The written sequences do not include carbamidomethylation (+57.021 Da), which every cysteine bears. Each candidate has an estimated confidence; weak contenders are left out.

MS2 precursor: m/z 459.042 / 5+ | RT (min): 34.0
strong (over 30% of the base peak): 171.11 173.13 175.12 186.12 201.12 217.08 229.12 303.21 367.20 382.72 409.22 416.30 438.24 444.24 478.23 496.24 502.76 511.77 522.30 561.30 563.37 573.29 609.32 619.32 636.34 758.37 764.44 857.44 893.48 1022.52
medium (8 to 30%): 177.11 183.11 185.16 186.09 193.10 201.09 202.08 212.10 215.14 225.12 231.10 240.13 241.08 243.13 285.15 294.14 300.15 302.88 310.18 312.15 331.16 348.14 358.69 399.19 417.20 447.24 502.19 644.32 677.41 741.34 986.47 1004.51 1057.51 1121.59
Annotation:
m/z 175.12: y1
m/z 186.09: internal AN
m/z 201.09: internal EA
m/z 201.12: internal DL-CO
m/z 202.08: internal SN
m/z 215.14: internal LE-CO
m/z 217.08: internal ES
m/z 225.12: internal LE-H2O
m/z 229.12: internal DL
m/z 243.13: internal LE
m/z 285.15: internal ANV
m/z 300.15: internal VEA
m/z 303.21: y2
m/z 331.16: b3
m/z 382.72: y6^2+
m/z 416.30: y3
m/z 438.24: y7-H2O^2+
m/z 444.24: b4
m/z 447.24: y7^2+
m/z 502.76: y8-H2O^2+
m/z 511.77: y8^2+
m/z 561.30: y9^2+
m/z 563.37: y4
m/z 573.29: b5
m/z 609.32: y10-NH3^2+
m/z 644.32: b6
m/z 677.41: y5
m/z 741.34: b7-NH3
m/z 758.37: b7
m/z 764.44: y6
m/z 857.44: b8
m/z 893.48: y7
m/z 986.47: b9
m/z 1004.51: y8-H2O
m/z 1022.52: y8
m/z 1057.51: b10
m/z 1121.59: y9
Interpretation: KSDLEANVEALVEESNFLKR - almost certain, 99%
Formula: C99H163N27O35
Calculated mass: 2290.1805 Da
Intensity explained: 62%
Bonds covered: 17 of 19
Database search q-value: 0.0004
Neutral mass: 2290.174 Da
Stretches of unproven order: K1-D3

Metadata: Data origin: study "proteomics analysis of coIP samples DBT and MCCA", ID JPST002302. The sample comes from Mus musculus. The sample: genotype: wild type; treatment: anti-MCCA antibody pull-down. Proteins were proteolysed with trypsin. Data were collected with HCD fragmentation on Q Exactive.